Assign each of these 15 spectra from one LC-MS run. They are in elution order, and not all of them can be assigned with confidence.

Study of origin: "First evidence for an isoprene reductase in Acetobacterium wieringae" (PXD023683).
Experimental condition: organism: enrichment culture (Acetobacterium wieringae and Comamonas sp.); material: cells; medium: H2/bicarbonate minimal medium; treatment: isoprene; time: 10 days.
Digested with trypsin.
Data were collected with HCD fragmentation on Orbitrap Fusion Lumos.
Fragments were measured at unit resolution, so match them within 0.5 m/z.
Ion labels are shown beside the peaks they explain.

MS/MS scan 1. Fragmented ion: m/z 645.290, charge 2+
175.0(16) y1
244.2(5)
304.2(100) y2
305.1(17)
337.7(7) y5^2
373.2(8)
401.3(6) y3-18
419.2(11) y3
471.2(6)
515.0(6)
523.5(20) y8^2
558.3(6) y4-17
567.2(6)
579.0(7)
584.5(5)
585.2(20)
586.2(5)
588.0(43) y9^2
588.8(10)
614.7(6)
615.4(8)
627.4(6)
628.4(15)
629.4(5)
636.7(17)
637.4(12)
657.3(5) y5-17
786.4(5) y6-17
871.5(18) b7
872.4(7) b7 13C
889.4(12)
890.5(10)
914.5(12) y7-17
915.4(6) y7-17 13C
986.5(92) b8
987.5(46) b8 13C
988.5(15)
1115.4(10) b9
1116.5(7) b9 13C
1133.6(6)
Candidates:
1) DENQEVRN(deam)ER [99%]

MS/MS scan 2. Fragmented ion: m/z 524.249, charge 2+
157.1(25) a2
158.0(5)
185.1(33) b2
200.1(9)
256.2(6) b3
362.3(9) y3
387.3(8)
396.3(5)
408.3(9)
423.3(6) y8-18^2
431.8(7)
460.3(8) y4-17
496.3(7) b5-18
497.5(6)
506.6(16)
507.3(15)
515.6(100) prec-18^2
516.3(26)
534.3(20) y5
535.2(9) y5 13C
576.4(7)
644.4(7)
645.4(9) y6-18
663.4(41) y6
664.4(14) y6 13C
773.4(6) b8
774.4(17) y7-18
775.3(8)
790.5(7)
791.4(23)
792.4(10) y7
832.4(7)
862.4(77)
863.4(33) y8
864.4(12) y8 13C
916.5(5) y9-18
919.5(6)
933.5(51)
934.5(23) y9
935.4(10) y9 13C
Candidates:
1) IAAQ(deam)EGDSQK [90%]

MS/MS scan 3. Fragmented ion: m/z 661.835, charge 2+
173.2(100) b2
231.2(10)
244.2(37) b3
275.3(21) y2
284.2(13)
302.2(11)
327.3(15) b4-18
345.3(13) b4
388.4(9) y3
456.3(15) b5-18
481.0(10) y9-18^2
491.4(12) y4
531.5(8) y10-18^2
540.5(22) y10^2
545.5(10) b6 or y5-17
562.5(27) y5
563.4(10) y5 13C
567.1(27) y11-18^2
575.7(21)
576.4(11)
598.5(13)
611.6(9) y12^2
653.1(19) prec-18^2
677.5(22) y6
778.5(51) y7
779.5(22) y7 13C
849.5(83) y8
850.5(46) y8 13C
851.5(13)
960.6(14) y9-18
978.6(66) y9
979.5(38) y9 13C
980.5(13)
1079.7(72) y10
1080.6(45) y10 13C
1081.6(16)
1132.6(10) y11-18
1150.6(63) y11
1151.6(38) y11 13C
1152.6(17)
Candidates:
1) TAATEATDACIKK [99%]

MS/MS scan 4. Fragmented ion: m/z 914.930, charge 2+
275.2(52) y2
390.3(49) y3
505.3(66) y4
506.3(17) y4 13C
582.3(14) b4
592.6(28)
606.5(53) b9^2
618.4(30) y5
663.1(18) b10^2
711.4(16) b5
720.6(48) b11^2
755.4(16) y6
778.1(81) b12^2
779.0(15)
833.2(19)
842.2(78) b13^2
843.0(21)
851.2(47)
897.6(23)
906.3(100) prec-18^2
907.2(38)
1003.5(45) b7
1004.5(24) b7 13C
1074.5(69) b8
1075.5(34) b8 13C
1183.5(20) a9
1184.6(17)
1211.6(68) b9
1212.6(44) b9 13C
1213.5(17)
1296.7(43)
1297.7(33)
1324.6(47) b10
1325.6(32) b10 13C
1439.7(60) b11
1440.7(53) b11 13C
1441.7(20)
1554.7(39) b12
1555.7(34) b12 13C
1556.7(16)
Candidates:
1) YFRDEYEAHIN(deam)DKK [99%]

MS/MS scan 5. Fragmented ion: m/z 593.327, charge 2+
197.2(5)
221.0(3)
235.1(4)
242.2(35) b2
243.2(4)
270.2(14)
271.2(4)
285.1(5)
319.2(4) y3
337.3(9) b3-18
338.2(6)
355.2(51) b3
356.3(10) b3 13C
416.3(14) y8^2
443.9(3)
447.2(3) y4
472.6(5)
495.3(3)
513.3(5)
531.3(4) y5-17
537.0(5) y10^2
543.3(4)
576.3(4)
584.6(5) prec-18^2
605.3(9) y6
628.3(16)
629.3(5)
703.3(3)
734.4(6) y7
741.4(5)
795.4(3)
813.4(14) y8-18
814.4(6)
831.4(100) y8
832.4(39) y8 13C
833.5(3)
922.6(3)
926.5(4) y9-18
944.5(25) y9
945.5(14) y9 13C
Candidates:
1) LKIPEGTQN(deam)GK [90%]

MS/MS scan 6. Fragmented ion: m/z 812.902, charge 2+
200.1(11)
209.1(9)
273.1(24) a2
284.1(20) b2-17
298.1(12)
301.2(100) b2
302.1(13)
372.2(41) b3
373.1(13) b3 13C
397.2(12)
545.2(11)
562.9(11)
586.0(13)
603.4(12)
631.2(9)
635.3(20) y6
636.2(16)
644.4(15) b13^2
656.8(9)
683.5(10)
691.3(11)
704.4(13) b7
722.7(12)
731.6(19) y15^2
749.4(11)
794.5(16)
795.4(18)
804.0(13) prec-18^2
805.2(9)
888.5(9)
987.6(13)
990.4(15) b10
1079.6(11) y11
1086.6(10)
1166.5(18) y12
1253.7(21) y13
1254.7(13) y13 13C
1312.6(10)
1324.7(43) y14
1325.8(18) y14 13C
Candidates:
1) YHASSGTTGKPTVVGY [99%]

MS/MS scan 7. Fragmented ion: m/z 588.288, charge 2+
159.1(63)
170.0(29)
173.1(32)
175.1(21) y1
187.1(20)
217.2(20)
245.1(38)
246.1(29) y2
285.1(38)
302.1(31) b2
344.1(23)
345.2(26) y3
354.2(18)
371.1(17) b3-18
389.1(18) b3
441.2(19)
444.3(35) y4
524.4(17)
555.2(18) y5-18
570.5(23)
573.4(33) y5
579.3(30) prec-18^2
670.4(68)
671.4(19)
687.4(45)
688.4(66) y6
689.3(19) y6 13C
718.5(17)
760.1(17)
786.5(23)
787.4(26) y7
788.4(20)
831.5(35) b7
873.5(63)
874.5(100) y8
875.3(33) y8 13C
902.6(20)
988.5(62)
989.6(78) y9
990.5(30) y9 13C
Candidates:
1) WDSVN(deam)EVVAR [98%]

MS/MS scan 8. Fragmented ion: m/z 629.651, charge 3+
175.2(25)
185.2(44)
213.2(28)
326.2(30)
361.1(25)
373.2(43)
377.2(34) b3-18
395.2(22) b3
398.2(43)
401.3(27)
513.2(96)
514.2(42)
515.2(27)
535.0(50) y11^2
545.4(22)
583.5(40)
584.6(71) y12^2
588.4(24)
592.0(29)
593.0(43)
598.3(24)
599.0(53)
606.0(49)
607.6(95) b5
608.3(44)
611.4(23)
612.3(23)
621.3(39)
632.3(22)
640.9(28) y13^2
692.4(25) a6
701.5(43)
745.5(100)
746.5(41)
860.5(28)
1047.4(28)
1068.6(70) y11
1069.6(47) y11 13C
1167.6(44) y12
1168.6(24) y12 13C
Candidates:
1) FSC(cam)LVIVGDENGHVGVGK [60%]
2) anything else [40%]

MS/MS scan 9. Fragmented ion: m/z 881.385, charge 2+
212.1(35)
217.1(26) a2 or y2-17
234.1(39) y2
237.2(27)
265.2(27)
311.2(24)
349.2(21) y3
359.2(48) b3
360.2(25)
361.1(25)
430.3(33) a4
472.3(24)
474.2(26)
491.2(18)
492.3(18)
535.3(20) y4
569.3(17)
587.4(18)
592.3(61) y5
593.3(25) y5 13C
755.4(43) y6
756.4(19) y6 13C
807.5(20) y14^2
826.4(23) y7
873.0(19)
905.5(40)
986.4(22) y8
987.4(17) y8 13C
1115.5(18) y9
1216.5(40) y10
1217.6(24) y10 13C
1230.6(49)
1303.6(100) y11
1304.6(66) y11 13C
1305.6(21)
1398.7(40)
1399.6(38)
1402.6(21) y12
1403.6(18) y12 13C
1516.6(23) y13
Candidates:
1) FPNVSTEC(cam)AYGWDSK selected as M+1 [99%]

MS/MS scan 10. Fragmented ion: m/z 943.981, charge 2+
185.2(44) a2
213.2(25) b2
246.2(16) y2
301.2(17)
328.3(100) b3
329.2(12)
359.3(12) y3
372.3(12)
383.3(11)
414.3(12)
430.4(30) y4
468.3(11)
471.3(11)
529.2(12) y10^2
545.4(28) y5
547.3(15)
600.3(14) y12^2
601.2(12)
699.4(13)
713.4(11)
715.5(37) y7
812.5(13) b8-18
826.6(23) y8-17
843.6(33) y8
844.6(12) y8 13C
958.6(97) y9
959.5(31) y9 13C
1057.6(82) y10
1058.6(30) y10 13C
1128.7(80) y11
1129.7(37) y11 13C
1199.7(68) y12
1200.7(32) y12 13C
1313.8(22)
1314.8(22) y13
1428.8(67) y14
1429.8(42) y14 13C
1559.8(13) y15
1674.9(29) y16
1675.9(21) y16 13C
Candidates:
1) IVDMNN(deam)AAVDQGIDALVK [55%]
2) IVDMN(deam)NAAVDQGIDALVK [40%]

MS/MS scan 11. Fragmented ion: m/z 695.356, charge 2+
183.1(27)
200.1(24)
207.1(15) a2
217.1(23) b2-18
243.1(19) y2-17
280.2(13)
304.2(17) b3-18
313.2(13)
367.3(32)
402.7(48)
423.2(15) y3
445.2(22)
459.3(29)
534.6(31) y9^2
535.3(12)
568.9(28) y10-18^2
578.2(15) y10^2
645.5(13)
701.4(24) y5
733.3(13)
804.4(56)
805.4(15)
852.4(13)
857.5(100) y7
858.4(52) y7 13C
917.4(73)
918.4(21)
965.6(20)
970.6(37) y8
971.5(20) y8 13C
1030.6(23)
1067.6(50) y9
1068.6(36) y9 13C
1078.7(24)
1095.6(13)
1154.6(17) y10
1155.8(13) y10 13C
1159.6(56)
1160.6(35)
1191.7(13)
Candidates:
1) FSSPLGVYDYLK selected as M+1 [90%]

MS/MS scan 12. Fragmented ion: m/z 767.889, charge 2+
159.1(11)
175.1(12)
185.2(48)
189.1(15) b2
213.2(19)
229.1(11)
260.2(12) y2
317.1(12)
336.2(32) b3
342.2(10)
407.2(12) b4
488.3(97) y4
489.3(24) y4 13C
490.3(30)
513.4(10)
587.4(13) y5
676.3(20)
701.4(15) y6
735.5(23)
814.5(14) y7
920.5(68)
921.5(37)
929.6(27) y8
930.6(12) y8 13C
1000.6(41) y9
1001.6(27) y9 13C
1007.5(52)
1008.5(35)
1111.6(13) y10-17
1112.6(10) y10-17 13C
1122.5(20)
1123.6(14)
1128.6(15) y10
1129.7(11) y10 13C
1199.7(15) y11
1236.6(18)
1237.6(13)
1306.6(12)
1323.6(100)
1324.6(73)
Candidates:
1) MGFAQADLNVPMLK [99%]

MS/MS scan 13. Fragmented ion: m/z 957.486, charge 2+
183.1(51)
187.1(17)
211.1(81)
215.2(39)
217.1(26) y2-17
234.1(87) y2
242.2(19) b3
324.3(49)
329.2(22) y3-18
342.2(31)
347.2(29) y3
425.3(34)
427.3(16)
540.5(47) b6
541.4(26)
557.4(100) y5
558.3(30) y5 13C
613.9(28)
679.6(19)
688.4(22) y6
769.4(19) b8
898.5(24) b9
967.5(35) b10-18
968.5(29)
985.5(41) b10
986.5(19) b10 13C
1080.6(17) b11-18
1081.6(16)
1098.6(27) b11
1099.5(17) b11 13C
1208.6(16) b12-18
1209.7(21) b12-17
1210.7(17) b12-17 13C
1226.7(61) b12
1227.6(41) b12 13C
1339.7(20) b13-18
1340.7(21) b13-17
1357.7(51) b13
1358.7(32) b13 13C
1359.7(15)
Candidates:
1) LAGLGQNDESLQMPIITN [99%]

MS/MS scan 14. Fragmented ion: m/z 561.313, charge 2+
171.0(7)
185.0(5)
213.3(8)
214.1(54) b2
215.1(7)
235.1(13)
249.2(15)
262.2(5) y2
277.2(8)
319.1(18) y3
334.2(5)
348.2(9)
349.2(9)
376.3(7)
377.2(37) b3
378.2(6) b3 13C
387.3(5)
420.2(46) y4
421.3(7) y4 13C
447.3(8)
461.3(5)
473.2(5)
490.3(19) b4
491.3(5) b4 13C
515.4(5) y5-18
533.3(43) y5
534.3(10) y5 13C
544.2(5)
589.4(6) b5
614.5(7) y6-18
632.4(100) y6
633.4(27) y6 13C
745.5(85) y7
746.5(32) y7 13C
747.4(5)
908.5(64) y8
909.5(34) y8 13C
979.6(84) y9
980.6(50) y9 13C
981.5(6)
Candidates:
1) (carb)-VAYIVLTGDK [75%]
2) anything else [25%]

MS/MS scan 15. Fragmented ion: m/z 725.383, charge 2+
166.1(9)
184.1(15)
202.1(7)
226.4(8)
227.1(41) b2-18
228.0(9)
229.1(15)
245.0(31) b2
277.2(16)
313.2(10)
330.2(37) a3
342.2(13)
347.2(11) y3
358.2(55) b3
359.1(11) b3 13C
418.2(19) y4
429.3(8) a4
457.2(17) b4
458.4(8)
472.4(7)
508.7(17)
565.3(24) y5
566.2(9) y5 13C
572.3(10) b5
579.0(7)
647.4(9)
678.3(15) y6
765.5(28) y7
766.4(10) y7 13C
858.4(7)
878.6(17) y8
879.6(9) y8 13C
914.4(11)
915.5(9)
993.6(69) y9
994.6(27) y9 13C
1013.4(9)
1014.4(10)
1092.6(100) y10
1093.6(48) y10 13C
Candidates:
1) (carb)-SNIVDLSLFAAEK [90%]